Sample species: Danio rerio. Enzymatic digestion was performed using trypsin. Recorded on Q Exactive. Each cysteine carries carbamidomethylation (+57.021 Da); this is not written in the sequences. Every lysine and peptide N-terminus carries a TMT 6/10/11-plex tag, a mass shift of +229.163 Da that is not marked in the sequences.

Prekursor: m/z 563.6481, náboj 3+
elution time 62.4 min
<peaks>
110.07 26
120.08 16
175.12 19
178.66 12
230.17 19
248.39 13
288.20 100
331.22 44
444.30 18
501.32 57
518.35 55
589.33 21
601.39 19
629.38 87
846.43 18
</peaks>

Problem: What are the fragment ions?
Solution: 175.12: y(1), 288.20: y(2), 589.33: y(5), 846.43: y(7), 331.22: b(1), 444.30: b(2), 501.32: b(3), 629.38: b(4), 601.39: a(4), 230.17: intact tag

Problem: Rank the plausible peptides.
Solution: TLGQLTEQVSDLR
ID confidence: 0.99